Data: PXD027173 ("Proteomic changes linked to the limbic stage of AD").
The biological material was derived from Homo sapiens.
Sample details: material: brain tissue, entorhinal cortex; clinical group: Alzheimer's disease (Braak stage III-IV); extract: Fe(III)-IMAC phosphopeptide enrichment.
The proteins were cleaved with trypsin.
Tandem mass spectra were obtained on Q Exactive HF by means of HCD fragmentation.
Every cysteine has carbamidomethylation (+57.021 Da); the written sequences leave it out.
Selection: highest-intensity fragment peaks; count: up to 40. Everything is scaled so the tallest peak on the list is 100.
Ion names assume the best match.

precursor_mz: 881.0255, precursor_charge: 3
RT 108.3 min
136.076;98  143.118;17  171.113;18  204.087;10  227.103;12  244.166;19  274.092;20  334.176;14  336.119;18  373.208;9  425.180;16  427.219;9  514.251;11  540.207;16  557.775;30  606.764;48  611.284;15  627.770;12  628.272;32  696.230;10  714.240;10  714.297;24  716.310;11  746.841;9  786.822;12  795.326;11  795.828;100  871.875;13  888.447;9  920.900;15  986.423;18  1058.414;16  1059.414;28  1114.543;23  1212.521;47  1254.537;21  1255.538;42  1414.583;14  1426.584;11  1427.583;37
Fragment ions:
ion	m/z
immonium Y	136.08
y3	373.21
int PSIE	427.22
int PSIES	514.25
y4	540.21
y10-H3PO4(2+)	557.78
y10(2+)	606.76
b6-H2O	696.23
b6	714.24
y8-H3PO4	888.45
y16(2+)	920.90
y8	986.42
y10-H3PO4	1114.54
y10	1212.52
y12	1414.58
Matches:
* SSCSEYSPSIESDPEGFEIS(+79.97)PEK	0.90
Mods: phosphorylation on S20
Formula: C108H162N25O48PS
Calculated mass: 2640.0462 Da
Precursor error: +3.2 ppm
Matched intensity: 41%
Order not fixed by the main ion series: S1-Y6, P8-E11, S12-D13, P14-E15, G16-I19, P21-K23